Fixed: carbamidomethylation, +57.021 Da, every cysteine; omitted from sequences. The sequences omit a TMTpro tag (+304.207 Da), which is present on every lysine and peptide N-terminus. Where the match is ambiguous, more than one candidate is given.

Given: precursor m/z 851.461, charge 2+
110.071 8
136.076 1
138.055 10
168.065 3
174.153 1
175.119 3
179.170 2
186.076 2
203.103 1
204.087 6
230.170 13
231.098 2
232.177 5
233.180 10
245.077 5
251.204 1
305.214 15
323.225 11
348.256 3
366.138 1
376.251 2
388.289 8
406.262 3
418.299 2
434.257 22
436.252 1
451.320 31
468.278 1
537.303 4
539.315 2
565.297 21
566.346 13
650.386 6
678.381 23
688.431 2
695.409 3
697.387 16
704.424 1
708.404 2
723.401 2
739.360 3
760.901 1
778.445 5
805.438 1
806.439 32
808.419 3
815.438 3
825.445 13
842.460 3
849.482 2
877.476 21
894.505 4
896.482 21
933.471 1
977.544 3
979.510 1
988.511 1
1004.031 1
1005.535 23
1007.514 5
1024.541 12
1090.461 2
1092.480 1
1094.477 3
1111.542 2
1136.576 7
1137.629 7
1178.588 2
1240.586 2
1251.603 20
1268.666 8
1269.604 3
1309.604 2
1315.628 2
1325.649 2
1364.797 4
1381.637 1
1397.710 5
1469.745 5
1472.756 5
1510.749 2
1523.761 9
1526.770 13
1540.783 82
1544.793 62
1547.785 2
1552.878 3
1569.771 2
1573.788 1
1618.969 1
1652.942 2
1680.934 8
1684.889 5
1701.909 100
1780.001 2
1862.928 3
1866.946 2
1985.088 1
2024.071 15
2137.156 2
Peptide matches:
* EMLQAQMDK - secure, 99%
Modified residues: only the fixed ones
Monoisotopic mass: 1700.9087 Da
Matched intensity: 53%
Bond coverage: 8 of 8
Measured neutral mass: 1700.907 Da
Order not shown by the fragments: none
Peak assignments:
451.320 y_1
566.346 y_2
697.387 y_3
825.445 y_4
896.482 y_5
1024.541 y_6
1137.629 y_7
1268.666 y_8
434.257 b_1
565.297 b_2
678.381 b_3
806.439 b_4
877.476 b_5
1005.535 b_6
1136.576 b_7
1251.603 b_8
808.419 y_4-17
1007.514 y_6-17
988.511 b_6-17
406.262 a_1
537.303 a_2
650.386 a_3
778.445 a_4
849.482 a_5
977.544 a_6
842.460 precursor-18^2
1701.909 precursor
305.214 cleaved tag

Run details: The sample originates from Rattus norvegicus. Recorded for this sample: material: hippocampus; time: aged (70 weeks old at start); tmt mix: ethanol gavage and water gavage rats; fraction: 2. enzyme=trypsin. Recorded on Q Exactive HF.